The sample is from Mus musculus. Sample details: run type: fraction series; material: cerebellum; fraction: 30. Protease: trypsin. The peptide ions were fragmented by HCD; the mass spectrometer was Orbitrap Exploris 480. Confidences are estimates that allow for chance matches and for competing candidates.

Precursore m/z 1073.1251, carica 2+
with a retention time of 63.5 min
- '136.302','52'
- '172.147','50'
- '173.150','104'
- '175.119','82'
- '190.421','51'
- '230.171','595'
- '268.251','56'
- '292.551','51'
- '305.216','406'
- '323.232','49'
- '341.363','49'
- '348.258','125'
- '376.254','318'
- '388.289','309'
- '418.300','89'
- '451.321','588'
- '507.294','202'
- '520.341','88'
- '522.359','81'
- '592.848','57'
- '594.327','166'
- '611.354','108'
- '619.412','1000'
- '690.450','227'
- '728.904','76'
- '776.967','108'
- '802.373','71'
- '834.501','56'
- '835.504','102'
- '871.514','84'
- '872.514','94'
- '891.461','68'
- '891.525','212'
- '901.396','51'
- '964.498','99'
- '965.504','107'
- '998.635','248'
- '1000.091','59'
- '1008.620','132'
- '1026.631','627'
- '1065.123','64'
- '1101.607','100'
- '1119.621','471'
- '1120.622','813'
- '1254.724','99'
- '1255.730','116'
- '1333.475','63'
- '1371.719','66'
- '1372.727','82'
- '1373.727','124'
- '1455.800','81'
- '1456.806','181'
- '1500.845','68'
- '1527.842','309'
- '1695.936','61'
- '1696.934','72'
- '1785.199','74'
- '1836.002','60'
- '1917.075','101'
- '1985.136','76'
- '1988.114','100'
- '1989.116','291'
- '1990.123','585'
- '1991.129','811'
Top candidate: (+304.21)-AMSK(+304.21)PMGGSAPAK(+304.21), 99%
Modifications: a TMTpro tag on the N-terminus, a TMTpro tag on K4 and a TMTpro tag on K13; Matched intensity: 44%; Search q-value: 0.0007; Protein match: Cytoskeleton-associated protein 5 (Ckap5, A2AGT5); Location: 1090-1102; Observed mass: 2144.236 Da
Annotated peaks:
- '136.302','52' ?
- '172.147','50' ?
- '173.150','104' ?
- '175.119','82' ?
- '190.421','51' ?
- '230.171','595' ?
- '268.251','56' ?
- '292.551','51' ?
- '305.216','406' cleaved tag
- '323.232','49' ?
- '341.363','49' ?
- '348.258','125' a1
- '376.254','318' b1
- '388.289','309' ?
- '418.300','89' ?
- '451.321','588' y1
- '507.294','202' b2
- '520.341','88' ?
- '522.359','81' y2
- '592.848','57' ?
- '594.327','166' b3
- '611.354','108' ?
- '619.412','1000' y3
- '690.450','227' y4
- '728.904','76' ?
- '776.967','108' ?
- '802.373','71' ?
- '834.501','56' y6
- '835.504','102' ?
- '871.514','84' ?
- '872.514','94' ?
- '891.461','68' ?
- '891.525','212' y7
- '901.396','51' ?
- '964.498','99' ?
- '965.504','107' ?
- '998.635','248' a4
- '1000.091','59' ?
- '1008.620','132' b4-H2O
- '1026.631','627' b4
- '1065.123','64' ?
- '1101.607','100' y9-H2O
- '1119.621','471' y9
- '1120.622','813' ?
- '1254.724','99' b6
- '1255.730','116' b6 M+1
- '1333.475','63' ?
- '1371.719','66' ?
- '1372.727','82' ?
- '1373.727','124' ?
- '1455.800','81' b9
- '1456.806','181' ?
- '1500.845','68' ?
- '1527.842','309' ?
- '1695.936','61' ?
- '1696.934','72' ?
- '1785.199','74' ?
- '1836.002','60' ?
- '1917.075','101' ?
- '1985.136','76' ?
- '1988.114','100' ?
- '1989.116','291' ?
- '1990.123','585' ?
- '1991.129','811' ?